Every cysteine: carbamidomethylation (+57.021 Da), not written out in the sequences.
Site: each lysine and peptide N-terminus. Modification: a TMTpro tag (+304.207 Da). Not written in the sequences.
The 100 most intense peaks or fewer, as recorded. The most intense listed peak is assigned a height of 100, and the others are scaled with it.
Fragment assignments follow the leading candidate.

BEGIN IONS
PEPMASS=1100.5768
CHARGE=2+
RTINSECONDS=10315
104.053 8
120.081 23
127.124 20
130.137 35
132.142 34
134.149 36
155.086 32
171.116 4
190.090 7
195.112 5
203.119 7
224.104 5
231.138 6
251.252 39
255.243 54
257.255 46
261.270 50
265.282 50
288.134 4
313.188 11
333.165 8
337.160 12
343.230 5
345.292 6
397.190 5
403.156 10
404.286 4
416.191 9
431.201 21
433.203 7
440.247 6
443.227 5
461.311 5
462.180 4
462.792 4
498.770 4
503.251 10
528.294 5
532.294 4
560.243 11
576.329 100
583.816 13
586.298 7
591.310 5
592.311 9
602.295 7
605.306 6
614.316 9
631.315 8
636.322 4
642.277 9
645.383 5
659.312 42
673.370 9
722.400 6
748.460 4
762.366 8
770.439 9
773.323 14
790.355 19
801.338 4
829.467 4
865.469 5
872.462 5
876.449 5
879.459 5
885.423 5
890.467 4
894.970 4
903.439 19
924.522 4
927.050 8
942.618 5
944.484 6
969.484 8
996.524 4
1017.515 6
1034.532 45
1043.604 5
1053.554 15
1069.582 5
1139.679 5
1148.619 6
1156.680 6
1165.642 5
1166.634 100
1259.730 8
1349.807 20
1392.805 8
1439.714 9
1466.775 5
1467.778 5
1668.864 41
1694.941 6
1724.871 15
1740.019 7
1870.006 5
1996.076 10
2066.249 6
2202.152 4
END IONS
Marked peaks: 1034.532 [y10+]; 404.286 [b1+ +V]; 461.311 [b2+ +G]; 576.329 [b3+ +D]; 770.439 [b5+ +PP]; 996.524 [b7+ +PE]; 1053.554 [b8+ +G]; 1166.634 [b9+ +L]; 1467.778 [b12+ +PGF]; 1668.864 [b14+ +NS]; 1017.515 [y10-NH3+]; 1148.619 [b9-H2O+]; 416.191 [internal-PGFN]; 560.243 [internal-PGFNSG]; 591.310 [internal-PPPEGL]; 104.053 [immonium M]; 120.081 [immonium F]; 127.124 [tag reporter]; 130.137 [tag reporter]; 132.142 [tag reporter]; 134.149 [tag reporter]
Peptide call: VGDPPPEGLPGFNSGVMLL
Confidence: 90%
Molecular formula: C94[13C]7H159N21[15N]2O29S
Theoretical neutral mass: 2199.1570 Da
Intensity explained: 38%
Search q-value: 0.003
Specificity: one end was not made by the enzyme

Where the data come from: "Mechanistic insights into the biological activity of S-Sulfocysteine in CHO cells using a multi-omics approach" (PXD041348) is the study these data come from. This sample is of Cricetulus griseus origin. enzyme=trypsin. Data were collected on timsTOF Pro.